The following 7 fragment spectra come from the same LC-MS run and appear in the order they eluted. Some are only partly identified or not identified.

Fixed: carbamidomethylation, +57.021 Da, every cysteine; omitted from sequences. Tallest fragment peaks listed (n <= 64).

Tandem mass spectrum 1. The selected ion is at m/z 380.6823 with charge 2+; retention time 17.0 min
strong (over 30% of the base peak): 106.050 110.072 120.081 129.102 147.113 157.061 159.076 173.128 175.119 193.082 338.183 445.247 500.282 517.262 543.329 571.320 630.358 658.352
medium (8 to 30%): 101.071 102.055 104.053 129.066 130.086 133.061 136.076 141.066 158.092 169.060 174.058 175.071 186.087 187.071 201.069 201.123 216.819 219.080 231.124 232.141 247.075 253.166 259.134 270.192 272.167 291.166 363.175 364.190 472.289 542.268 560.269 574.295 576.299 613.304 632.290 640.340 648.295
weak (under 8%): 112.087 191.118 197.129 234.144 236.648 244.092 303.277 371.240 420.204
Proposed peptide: DAENVGR
Match probability: 90%
Alternative assignments: n/a
Explained peaks: 102.055 = imm E, 112.087 = imm R-NH3, 158.092 = y1-NH3+, 159.076 = a2+, 169.060 = b2-H2O+, 175.119 = y1+, 187.071 = b2+, 232.141 = y2+, 445.247 = y4+, 574.295 = y5+

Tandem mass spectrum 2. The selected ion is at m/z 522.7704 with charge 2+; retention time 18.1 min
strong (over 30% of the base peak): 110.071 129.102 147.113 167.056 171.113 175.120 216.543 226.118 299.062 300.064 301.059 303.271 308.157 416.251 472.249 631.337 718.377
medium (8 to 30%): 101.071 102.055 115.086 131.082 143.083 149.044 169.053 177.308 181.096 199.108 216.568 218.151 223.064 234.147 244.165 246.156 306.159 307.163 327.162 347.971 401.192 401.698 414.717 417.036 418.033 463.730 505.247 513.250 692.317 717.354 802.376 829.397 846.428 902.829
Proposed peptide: TPQSGSAPTAK
Match probability: 99%
Alternative assignments: n/a
Explained peaks: 101.071 = imm Q, 129.102 = y1-H2O+, 147.113 = y1+, 171.113 = a2+, 181.096 = b2-H2O+, 199.108 = b2+, 218.151 = y2+, 307.163 = y7-H2O++, 327.162 = b3+, 414.717 = y9-H2O++, 416.251 = y4+, 463.730 = y10-NH3++, 472.249 = y10++, 631.337 = y7+, 718.377 = y8+, 829.397 = y9-NH3+, 846.428 = y9+

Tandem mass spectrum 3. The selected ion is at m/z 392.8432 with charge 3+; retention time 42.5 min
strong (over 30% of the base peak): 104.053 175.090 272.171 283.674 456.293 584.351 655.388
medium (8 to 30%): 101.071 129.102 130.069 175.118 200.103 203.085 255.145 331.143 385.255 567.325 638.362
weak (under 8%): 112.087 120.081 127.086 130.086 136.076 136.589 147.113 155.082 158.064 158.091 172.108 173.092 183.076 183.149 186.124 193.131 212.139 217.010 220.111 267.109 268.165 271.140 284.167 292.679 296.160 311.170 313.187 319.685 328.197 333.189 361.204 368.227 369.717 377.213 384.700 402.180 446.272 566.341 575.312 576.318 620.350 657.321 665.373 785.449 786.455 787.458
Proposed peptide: EHMMDGVTTR
Match probability: 85%
Alternative assignments: another sequence or form - 15%
Explained peaks: 104.053 = imm M, 112.087 = imm R-NH3, 158.091 = y1-NH3+, 175.118 = y1+, 267.109 = b2+, 377.213 = y3+
Probably co-isolated: MAQALPR (2+, m/z 393.72): 203.085 = b2+, 272.171 = y2+, 331.143 = b3+, 385.255 = y3+, 402.180 = b4+, 456.293 = y4+, 584.351 = y5+, 655.388 = y6+

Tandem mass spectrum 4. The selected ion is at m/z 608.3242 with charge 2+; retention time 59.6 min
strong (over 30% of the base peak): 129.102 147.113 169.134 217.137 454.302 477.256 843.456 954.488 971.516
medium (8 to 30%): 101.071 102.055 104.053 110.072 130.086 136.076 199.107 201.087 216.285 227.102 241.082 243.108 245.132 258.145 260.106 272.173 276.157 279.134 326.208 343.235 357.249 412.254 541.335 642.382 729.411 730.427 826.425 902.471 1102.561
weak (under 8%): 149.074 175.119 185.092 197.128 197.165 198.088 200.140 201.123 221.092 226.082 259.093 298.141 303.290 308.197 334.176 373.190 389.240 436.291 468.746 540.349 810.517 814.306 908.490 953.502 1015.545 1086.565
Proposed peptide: LMQNSTSPPLK
Match probability: 99%
Alternative assignments: n/a
Explained peaks: 101.071 = imm Q, 104.053 = imm M, 129.102 = y1-H2O+, 130.086 = y1-NH3+, 147.113 = y1+, 185.092 = internal SP, 217.137 = a2+, 243.108 = internal QN, 245.132 = b2+, 260.106 = internal MQ, 308.197 = internal PPL, 357.249 = y3+, 373.190 = b3+, 436.291 = y4-H2O+, 454.302 = y4+, 477.256 = y9-H2O++, 541.335 = y5+, 642.382 = y6+, 729.411 = y7+, 826.425 = y8-NH3+, 843.456 = y8+, 953.502 = y9-H2O+, 954.488 = y9-NH3+, 971.516 = y9+, 1102.561 = y10+

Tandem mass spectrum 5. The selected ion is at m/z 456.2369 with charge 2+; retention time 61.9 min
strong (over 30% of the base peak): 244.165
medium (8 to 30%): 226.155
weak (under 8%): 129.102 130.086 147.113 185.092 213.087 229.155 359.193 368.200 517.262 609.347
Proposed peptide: VCASVTFK
Match probability: 60%
Alternative assignments: another sequence or form - 40%
Explained peaks: 129.102 = y1-H2O+, 130.086 = y1-NH3+, 147.113 = y1+

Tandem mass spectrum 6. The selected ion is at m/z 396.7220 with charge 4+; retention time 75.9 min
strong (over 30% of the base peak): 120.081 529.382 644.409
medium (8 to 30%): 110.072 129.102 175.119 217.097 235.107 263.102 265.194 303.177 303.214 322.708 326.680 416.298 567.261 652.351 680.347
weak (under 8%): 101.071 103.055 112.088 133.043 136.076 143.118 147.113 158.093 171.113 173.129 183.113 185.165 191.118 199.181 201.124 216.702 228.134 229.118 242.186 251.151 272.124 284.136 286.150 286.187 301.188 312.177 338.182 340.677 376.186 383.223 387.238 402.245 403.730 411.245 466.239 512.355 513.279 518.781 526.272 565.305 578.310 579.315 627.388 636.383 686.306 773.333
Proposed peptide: IKDLAHQFTQVQR
Match probability: 90%
Alternative assignments: n/a
Explained peaks: 101.071 = imm Q, 110.072 = imm H, 112.088 = imm R-NH3, 120.081 = imm F, 158.093 = y1-NH3+, 175.119 = y1+, 242.186 = b2+, 286.150 = y2-NH3+, 303.177 = y2+, 402.245 = y3+, 403.730 = b7++, 513.279 = y4-NH3+, 518.781 = b9-H2O++

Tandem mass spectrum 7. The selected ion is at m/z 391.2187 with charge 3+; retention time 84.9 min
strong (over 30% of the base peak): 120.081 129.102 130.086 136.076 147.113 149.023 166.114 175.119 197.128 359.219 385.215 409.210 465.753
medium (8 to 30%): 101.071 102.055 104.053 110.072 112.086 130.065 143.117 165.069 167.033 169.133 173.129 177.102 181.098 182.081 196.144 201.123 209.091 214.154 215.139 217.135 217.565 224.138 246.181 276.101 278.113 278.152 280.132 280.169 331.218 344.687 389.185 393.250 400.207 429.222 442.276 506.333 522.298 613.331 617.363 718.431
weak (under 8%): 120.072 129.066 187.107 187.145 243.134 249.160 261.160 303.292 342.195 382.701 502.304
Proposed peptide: QLLEELDRR
Match probability: 99%
Alternative assignments: n/a
Explained peaks: 101.071 = a1+, 102.055 = imm E, 112.086 = imm R-NH3, 166.114 = y2++, 175.119 = y1+, 214.154 = a2+, 224.138 = b2-H2O+, 280.169 = y4++, 331.218 = y2+, 344.687 = y5++, 385.215 = precursor-H2O+++, 400.207 = y6-H2O++, 409.210 = y6++, 429.222 = y3-NH3+, 465.753 = y7++, 522.298 = y8++

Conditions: The sample is from Homo sapiens. The sample: material: brain tissue; clinical group: control. Enzyme used for proteolysis: trypsin. MS/MS on Q Exactive HF, fragmentation by HCD.